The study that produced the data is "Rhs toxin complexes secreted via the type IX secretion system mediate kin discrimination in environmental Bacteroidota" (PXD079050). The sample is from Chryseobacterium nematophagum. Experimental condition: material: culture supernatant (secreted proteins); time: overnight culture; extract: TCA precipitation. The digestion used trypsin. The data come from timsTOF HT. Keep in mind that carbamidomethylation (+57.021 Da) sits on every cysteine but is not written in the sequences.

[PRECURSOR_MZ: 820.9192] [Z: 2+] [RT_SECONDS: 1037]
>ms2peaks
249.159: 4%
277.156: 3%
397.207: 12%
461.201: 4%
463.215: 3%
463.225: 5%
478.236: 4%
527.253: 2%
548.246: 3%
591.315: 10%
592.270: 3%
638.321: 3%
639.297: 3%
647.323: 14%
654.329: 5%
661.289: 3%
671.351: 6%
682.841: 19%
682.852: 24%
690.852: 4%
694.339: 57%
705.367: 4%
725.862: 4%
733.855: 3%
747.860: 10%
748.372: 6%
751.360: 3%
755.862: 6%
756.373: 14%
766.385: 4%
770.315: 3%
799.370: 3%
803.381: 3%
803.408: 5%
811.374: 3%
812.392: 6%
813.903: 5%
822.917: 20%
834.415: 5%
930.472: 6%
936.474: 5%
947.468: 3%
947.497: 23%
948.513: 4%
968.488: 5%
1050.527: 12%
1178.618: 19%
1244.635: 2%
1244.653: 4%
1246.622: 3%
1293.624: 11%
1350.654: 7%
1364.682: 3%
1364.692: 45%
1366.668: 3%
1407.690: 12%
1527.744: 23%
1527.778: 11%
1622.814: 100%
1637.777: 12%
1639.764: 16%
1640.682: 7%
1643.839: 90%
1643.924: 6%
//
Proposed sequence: IYADKNNKPAEYSK (99%)
Modified residues: none
Chemical formula: C73H113N19O24
Backbone bonds with an ion: 10 of 13
Measured neutral mass: 1639.824 Da
Order taken from the database: N7-K8, P9-E11
Fragment annotation: 694.339 y6, 947.497 b8, 1527.744 y13, 1178.618 y10, 682.841 y12++, 647.323 y11++, 1407.690 b12, 397.207 y3, 1050.527 y9, 1293.624 y11, 747.860 b13++, 591.315 b5, 755.862 y13-NH3++, 812.392 precursor-NH3++, 930.472 b8-NH3, 936.474 y8, 249.159 a2, 705.367 b6, 461.201 int(PAEY), 277.156 b2, 1364.682 y12, 463.215 b4, 638.321 y11-H2O++, 1244.635 b11